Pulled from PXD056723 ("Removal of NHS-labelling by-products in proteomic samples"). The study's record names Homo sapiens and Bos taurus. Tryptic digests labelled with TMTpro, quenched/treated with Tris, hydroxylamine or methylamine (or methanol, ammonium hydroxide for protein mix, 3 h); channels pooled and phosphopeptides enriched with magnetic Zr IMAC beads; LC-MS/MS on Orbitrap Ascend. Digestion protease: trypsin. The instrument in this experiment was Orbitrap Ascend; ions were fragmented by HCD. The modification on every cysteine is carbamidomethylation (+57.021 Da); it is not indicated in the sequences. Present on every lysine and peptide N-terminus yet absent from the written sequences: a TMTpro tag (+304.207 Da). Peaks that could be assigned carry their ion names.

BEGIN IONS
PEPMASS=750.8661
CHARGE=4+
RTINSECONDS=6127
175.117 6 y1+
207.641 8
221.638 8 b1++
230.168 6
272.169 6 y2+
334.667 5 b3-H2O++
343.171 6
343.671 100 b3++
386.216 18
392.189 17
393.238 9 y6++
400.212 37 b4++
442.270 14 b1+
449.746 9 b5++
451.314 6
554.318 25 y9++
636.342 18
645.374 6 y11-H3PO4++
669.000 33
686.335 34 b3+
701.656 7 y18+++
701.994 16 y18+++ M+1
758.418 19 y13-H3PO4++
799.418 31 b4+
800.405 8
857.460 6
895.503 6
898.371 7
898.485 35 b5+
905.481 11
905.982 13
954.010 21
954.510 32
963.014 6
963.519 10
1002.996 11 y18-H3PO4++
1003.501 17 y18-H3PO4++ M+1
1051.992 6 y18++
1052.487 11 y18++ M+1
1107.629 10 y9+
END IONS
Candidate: HEDLVPPAGS(ph)PELS(ph)PPQPLFRPR
Confidence: probable, 90%
Runners-up: -
Formula: C123[13C]7H205N33[15N]2O42P2 | Bonds covered: 8 of 22 | Organism: Homo sapiens | Neutral mass: 2999.435 Da | Residues whose order the peaks leave open: E2-D3, P6-S14, P15-Q17, P18-R21